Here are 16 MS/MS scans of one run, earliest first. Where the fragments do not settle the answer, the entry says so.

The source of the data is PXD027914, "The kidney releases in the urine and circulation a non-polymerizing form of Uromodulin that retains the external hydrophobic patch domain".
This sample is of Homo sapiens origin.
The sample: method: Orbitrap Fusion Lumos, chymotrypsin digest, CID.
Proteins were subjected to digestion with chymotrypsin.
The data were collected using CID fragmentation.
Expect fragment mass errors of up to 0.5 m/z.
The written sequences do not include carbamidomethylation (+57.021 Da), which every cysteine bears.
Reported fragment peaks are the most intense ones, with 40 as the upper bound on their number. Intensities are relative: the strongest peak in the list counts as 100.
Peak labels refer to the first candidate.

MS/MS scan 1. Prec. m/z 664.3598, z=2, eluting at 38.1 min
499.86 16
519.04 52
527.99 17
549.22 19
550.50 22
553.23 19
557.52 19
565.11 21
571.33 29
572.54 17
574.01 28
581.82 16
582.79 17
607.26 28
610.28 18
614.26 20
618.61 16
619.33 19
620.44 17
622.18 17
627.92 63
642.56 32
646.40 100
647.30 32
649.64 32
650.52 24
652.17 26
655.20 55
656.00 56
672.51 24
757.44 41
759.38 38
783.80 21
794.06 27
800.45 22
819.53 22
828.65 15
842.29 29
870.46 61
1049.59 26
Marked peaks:
* 870.46 = y8
* 655.20 = parent-H2O 2+
* 757.44 = y7
* 571.33 = b5
* 672.51 = b6
* 800.45 = b7
* 550.50 = y10 2+
* 553.23 = b5-H2O
* 527.99 = y5
* 499.86 = y9 2+
Likeliest peptide: DLTKITKTSSSF
Certainty: almost certain
Calculated mass: 1326.7031 Da
Precursor mass error: +1.5 ppm
Intensity explained: 26%
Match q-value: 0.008
Protein's organism: Homo sapiens

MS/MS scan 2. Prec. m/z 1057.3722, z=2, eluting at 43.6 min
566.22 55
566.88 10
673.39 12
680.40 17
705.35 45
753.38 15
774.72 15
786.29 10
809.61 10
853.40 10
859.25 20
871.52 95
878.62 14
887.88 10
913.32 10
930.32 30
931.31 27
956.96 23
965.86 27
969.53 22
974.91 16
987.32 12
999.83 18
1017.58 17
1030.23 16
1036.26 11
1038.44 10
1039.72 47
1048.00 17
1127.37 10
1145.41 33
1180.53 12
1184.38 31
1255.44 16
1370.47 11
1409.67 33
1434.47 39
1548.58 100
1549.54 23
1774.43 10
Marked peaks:
* 1548.58 = b14
* 566.22 = y5
* 1434.47 = b13
* 1145.41 = b11
* 1184.38 = y11
* 930.32 = b8
* 1549.54 = b14 M+1
* 969.53 = y8
* 859.25 = b7
* 999.83 = y18 2+
* 680.40 = y6
* 1255.44 = y12
* 974.91 = b18 2+
* 987.32 = b9
* 1370.47 = y13
* 887.88 = b16 2+
* 1774.43 = b16
* 1038.44 = y9-H2O
* 1127.37 = y10 or b11-H2O
Likeliest peptide: DCSHDEDAGASCENPESSF
Certainty: almost certain
Calculated mass: 2112.7273 Da
Precursor mass error: +1.2 ppm
Intensity explained: 50%
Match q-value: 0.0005
Protein's organism: Homo sapiens

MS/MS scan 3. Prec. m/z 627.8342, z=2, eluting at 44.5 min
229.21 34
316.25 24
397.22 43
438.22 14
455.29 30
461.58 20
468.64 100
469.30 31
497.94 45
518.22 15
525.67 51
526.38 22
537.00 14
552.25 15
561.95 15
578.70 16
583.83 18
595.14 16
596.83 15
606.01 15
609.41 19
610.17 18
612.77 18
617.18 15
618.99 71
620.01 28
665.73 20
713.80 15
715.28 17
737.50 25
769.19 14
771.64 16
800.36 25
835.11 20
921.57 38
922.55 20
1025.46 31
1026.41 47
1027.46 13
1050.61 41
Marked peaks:
* 618.99 = parent-H2O 2+
* 1050.61 = b10
* 921.57 = b9
* 455.29 = b4
* 800.36 = y7
* 737.50 = b7
* 316.25 = y2-H2O
* 922.55 = b9 M+1
* 609.41 = b6
* 518.22 = y4
* 552.25 = b5
* 438.22 = b4-NH3
Likeliest peptide: VRQAPGQALEW
Certainty: almost certain
Calculated mass: 1253.6517 Da
Precursor mass error: +1.7 ppm
Intensity explained: 32%
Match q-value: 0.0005
Protein's organism: Homo sapiens

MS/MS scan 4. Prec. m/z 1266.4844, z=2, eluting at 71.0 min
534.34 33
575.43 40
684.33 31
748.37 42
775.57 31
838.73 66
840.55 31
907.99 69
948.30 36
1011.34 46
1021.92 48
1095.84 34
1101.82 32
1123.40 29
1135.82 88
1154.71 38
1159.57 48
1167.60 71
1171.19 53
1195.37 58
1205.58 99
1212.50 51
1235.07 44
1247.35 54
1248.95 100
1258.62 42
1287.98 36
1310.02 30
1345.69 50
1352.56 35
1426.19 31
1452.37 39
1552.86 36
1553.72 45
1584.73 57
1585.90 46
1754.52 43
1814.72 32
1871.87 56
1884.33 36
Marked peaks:
* 1205.58 = b10-H2O
* 1584.73 = y14
* 1021.92 = y18 2+
* 1585.90 = y14 M+1
* 1754.52 = b15
* 948.30 = b8
* 1352.56 = b11
* 1123.40 = y10
Likeliest peptide: STWDNDNDKFEGNCAEQDGSGW
Certainty: highly likely
Calculated mass: 2530.9568 Da
Precursor mass error: -1.0 ppm
Intensity explained: 21%
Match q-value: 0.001
Protein's organism: Homo sapiens

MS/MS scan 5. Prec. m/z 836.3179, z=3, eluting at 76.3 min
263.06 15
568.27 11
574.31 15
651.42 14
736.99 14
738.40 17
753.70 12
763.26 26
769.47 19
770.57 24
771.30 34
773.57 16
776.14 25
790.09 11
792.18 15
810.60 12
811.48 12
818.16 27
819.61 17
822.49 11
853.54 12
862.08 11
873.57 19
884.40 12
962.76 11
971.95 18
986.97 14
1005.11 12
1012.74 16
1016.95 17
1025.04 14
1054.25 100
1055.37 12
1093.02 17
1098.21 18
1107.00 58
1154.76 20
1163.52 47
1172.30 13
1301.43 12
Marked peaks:
* 1107.00 = b20 2+
* 1163.52 = b21 2+
* 769.47 = b7
* 651.42 = b12 2+
* 1172.30 = b11
* 884.40 = b8
* 1005.11 = b18 2+
* 1301.43 = b12
* 568.27 = y5-H2O
Likeliest peptide: SAPPQCQDGCAEGCQCDSGFLY
Certainty: about even

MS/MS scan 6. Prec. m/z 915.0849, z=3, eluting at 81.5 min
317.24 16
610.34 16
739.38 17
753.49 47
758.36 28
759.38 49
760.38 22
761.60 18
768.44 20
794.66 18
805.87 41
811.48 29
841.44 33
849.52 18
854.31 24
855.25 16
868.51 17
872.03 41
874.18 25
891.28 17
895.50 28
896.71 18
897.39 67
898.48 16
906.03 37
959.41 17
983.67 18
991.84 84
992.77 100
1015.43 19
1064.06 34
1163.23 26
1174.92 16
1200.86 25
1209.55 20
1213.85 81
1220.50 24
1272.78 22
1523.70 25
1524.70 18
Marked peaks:
* 753.49 = b16-H2O 2+
* 805.87 = b17 2+
* 872.03 = y9
* 841.44 = b9
* 1523.70 = b16
* 854.31 = y9-H2O
* 1220.50 = y12
* 1272.78 = b27-H2O 2+
* 1209.55 = b25 2+
* 1015.43 = b21 2+
* 1524.70 = b16 M+1
* 855.25 = y9-H2O M+1
* 610.34 = b6
Likeliest peptide: TQPPSVSGSPGQSVTISCTGTSSDVGSY
Certainty: about even

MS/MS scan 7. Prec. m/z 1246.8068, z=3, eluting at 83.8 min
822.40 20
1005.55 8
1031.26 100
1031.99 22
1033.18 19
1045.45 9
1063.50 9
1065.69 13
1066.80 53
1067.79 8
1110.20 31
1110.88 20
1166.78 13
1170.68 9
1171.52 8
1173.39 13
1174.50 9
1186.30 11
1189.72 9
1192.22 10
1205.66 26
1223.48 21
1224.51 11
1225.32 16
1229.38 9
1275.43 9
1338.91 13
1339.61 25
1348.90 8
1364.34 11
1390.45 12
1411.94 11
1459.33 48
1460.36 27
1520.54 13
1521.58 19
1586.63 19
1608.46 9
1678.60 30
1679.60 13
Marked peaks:
* 1031.26 = y18 2+
* 1066.80 = y19 2+
* 1459.33 = y27 2+
* 1110.20 = y20 2+
* 1678.60 = b16
* 1223.48 = b11
* 822.40 = b7
* 1520.54 = b14
* 1166.78 = y21 2+
* 1679.60 = b16 M+1
* 1338.91 = y24 2+
* 1224.51 = b11 M+1
* 1045.45 = b10-H2O
* 1170.68 = y10
* 1063.50 = b10
* 1171.52 = y10 M+1
Likeliest peptide: ELCGDSCPGSCPSLSAPEGCESACREGCVCDAGF
Certainty: about even

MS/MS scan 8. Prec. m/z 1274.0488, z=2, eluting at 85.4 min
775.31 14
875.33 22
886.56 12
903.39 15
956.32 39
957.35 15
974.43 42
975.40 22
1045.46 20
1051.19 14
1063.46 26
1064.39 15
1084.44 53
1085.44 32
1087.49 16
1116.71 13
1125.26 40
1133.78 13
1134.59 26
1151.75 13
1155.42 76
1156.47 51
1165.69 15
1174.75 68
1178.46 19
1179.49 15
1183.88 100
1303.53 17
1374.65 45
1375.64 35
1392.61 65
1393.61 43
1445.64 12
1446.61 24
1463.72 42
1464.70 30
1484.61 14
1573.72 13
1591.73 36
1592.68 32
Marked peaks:
* 1155.42 = y9
* 1392.61 = b13
* 1084.44 = y8
* 1156.47 = y9 M+1
* 1374.65 = b13-H2O
* 1393.61 = b13 M+1
* 1463.72 = b14
* 956.32 = y7
* 1591.73 = b15
* 1375.64 = b13-H2O M+1
* 1592.68 = b15 M+1
* 1085.44 = y8 M+1
* 1464.70 = b14 M+1
* 1063.46 = b10
* 1446.61 = b14-NH3
* 1045.46 = b10-H2O
* 1178.46 = b11
* 1179.49 = b11 M+1
* 957.35 = y7 M+1
* 1064.39 = b10 M+1
* 1484.61 = y12
* 1573.72 = b15-H2O
* 1445.64 = b14-H2O
Likeliest peptide: IQSVSCTGTEDTLAQCEQEEVY
Certainty: about even

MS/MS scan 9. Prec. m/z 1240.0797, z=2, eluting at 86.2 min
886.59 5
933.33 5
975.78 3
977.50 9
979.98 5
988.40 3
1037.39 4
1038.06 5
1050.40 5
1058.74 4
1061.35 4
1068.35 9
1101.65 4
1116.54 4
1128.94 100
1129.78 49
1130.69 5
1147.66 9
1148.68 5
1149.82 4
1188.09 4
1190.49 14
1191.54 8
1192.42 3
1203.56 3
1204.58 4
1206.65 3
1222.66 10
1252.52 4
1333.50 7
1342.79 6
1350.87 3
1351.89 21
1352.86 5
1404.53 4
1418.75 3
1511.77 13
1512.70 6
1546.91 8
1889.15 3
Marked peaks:
* 1068.35 = b23 2+
* 977.50 = b11
* 1147.66 = b13
* 1546.91 = b17
* 1148.68 = b13 M+1
* 933.33 = y8
* 1061.35 = y9
* 1418.75 = b16
Likeliest peptide: SGSKSGTSATLGITGLQTGDEADYY
Certainty: highly likely
Calculated mass: 2478.1398 Da
Precursor mass error: +2.0 ppm
Intensity explained: 14%
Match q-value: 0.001
Protein's organism: Homo sapiens

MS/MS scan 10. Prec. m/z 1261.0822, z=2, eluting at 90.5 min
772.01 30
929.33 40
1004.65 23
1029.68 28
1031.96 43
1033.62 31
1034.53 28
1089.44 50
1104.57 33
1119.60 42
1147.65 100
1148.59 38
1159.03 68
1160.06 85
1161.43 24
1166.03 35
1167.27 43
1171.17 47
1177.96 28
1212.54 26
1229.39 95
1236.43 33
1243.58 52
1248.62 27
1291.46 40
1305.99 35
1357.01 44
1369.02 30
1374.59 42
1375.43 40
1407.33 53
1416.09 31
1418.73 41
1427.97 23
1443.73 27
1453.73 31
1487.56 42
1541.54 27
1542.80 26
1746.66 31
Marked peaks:
* 1147.65 = b13
* 1487.56 = y13
* 1374.59 = y12
* 1418.73 = b16
* 1375.43 = y12 M+1
* 1148.59 = b13 M+1
* 1248.62 = b14
* 1541.54 = y14-NH3
Likeliest peptide: SGSKSGTSASLAITGLQAEDEADYY
Certainty: highly likely
Calculated mass: 2520.1504 Da
Precursor mass error: -0.2 ppm
Intensity explained: 22%
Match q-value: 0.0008
Protein's organism: Homo sapiens

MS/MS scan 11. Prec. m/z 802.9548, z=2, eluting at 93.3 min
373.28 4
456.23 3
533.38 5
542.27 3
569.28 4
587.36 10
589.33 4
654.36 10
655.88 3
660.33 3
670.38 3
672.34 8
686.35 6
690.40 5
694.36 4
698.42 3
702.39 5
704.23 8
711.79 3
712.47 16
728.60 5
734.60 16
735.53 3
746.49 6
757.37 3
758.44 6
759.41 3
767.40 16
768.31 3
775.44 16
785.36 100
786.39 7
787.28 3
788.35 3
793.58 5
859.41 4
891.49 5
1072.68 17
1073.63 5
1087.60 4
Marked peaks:
* 1072.68 = y10
* 712.47 = b13 2+ or y13-H2O 2+
* 746.49 = y6
* 533.38 = b4
* 728.60 = y6-H2O
* 1073.63 = y10 M+1
* 859.41 = b8
* 670.38 = b6-NH3
* 788.35 = b7
Likeliest peptide: YQQLPGTAPKLLIY
Certainty: highly likely
Calculated mass: 1603.8974 Da
Precursor mass error: -1.5 ppm
Intensity explained: 19%
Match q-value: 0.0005

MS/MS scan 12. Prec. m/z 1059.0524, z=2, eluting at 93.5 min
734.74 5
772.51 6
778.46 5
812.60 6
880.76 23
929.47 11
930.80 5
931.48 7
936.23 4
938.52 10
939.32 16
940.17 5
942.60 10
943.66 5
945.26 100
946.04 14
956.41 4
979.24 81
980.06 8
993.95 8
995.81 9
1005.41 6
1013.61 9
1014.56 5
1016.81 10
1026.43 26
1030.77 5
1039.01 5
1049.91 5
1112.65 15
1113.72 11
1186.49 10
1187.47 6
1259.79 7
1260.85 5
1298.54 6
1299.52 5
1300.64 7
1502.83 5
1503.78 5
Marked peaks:
* 945.26 = b18 2+
* 880.76 = b17 2+
* 1112.65 = b11
* 1113.72 = b11 M+1
* 942.60 = b9
* 1013.61 = b10
* 1259.79 = b12
* 1005.41 = y9
* 772.51 = b7
* 1014.56 = b10 M+1
* 1502.83 = b14
* 1503.78 = b14 M+1
* 943.66 = b9 M+1
* 1260.85 = b12 M+1
Likeliest peptide: VTIALHHGLAVFQDEGAEPL
Certainty: highly likely
Calculated mass: 2116.0953 Da
Precursor mass error: -2.4 ppm
Intensity explained: 43%
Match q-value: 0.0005

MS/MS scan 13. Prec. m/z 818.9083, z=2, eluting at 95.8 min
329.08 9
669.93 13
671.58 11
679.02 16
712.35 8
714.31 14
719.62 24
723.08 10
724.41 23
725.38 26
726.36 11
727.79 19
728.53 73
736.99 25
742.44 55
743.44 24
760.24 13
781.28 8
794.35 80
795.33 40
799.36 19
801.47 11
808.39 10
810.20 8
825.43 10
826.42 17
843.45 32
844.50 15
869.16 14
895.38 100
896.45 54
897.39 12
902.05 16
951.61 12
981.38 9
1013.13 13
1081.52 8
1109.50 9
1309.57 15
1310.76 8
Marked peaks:
* 895.38 = y8
* 794.35 = y7
* 742.44 = b7
* 896.45 = y8 M+1
* 795.33 = y7 M+1
* 843.45 = b8
* 725.38 = b7-NH3
* 743.44 = b7 M+1
* 724.41 = b7-H2O
* 826.42 = b8-NH3
* 844.50 = b8 M+1
* 726.36 = b7-NH3 M+1
* 825.43 = b8-H2O
* 329.08 = b3
* 810.20 = parent-H2O 2+
* 1081.52 = y10
Likeliest peptide: SLQLNSVTPEDTAVY
Certainty: highly likely
Calculated mass: 1635.7992 Da
Precursor mass error: +1.7 ppm
Intensity explained: 57%
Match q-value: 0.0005
Protein's organism: Homo sapiens

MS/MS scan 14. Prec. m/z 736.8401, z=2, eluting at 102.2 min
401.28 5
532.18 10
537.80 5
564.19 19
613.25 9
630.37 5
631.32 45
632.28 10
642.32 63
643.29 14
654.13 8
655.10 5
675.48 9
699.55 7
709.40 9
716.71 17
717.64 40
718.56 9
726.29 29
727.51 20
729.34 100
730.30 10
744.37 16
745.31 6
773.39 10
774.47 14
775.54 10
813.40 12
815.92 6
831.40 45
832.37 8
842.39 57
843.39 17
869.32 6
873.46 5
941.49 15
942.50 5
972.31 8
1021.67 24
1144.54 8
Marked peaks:
* 729.34 = y6
* 642.32 = y5
* 842.39 = y7
* 631.32 = b6
* 831.40 = b8
* 726.29 = b7-H2O
* 843.39 = y7 M+1
* 744.37 = b7
* 941.49 = y8
* 643.29 = y5 M+1
* 813.40 = b8-H2O
* 632.28 = b6 M+1
* 532.18 = b5
* 730.30 = y6 M+1
* 613.25 = b6-H2O
* 832.37 = b8 M+1
* 1144.54 = b11
* 745.31 = b7 M+1
* 942.50 = y8 M+1
Likeliest peptide: ATCQAVLSPSEYF
Certainty: highly likely
Calculated mass: 1471.6653 Da
Precursor mass error: +0.2 ppm
Intensity explained: 67%
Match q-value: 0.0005
Protein's organism: Homo sapiens

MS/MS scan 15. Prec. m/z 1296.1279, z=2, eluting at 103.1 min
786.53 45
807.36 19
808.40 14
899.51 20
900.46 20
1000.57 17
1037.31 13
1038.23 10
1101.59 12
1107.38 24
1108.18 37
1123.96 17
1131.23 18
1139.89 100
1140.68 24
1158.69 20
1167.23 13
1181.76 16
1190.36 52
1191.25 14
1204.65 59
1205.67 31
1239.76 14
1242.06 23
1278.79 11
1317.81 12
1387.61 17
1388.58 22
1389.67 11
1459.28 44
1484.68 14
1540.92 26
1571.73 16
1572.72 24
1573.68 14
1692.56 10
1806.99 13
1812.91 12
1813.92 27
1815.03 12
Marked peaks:
* 1139.89 = y21 2+
* 1204.65 = y11
* 1190.36 = y22 2+
* 1205.67 = y11 M+1
* 899.51 = y8
* 1387.61 = b13
* 1000.57 = y9
* 1239.76 = y23 2+
* 1317.81 = y12
* 1692.56 = b16
Likeliest peptide: IVTPSGCGEQNMIGM(+15.99)TPTVIAVHY
Certainty: highly likely
Calculated mass: 2590.2230 Da
Precursor mass error: +7.1 ppm
Intensity explained: 36%
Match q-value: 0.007
Protein's organism: Homo sapiens

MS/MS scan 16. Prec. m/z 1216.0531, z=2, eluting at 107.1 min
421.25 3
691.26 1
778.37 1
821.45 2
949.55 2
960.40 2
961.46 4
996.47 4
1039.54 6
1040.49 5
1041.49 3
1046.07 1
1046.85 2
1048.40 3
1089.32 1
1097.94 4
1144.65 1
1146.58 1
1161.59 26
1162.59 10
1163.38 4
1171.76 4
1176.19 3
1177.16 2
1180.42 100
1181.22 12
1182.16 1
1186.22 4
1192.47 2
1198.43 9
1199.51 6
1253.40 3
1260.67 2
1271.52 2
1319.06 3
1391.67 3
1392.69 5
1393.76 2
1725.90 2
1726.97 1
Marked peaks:
* 1161.59 = y10
* 1162.59 = y10 M+1
* 1171.76 = b10
* 1253.40 = b11-NH3
* 421.25 = y3
* 1725.90 = b15
* 949.55 = y8
* 821.45 = y7
* 1726.97 = b15 M+1
Likeliest peptide: TFQQNASSM(+15.99)CVPDQDTAIRVF
Certainty: highly likely
Calculated mass: 2430.0944 Da
Precursor mass error: -1.1 ppm
Intensity explained: 21%
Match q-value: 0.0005